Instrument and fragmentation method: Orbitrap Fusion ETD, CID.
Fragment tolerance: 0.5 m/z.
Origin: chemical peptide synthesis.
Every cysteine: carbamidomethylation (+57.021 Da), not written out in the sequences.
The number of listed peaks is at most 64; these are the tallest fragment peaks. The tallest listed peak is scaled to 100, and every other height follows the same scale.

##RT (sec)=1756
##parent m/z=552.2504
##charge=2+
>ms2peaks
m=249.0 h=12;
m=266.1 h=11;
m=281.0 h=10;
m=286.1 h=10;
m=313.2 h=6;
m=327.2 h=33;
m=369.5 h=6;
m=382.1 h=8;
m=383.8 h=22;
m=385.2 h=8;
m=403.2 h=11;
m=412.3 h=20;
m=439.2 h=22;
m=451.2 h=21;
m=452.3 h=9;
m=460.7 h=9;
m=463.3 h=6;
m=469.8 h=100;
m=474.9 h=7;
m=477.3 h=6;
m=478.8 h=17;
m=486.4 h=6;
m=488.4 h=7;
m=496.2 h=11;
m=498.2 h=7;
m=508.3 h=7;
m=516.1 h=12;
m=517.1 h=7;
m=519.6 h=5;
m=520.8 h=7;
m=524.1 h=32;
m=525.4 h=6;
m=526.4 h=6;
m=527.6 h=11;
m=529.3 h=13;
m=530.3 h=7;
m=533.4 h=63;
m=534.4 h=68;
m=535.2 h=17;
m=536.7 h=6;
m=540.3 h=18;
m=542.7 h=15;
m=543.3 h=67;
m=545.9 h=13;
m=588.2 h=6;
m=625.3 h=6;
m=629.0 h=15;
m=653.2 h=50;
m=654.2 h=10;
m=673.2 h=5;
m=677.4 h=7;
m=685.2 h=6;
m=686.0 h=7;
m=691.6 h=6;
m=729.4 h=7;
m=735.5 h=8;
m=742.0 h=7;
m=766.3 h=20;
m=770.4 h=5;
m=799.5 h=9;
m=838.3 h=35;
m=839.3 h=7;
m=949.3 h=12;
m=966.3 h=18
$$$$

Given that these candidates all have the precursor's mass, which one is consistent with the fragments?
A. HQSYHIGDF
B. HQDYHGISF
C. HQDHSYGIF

A (HQSYHIGDF).

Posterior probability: 0.99
Matched peaks: 249.0 b2-NH3; 266.1 b2; 281.0 y2; 327.2 b5++; 383.8 b6++; 412.3 b7++; 451.2 y4; 469.8 b8++; 498.2 b4-H2O; 516.1 b4; 543.3 prec-H2O++; 588.2 y5; 625.3 a5; 653.2 b5; 654.2 b5 isotope; 766.3 b6; 838.3 y7; 839.3 y7 isotope; 949.3 y8-NH3; 966.3 y8